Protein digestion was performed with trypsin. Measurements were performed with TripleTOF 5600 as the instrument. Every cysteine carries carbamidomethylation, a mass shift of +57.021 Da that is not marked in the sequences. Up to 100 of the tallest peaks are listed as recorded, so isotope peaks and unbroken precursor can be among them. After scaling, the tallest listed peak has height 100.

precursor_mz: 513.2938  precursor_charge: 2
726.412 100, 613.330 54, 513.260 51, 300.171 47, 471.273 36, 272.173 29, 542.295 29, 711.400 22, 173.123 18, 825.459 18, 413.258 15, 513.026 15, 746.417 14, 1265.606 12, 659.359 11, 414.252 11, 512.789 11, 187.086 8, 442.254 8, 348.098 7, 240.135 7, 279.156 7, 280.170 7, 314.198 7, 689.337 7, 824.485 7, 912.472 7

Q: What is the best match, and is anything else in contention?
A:
* LWLAAPAQR	firm

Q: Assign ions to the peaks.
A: y4 at 471.27; y5 +A at 542.30; y6 +A at 613.33; y7 +L at 726.41; y8 +W at 912.47; b2 +LW at 300.17; b3 +L at 413.26; a2 at 272.17; int. AAP at 240.14

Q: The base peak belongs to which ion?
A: m/z 726.412, ion y7, the last 7 residues (LAAPAQR), charge 1+.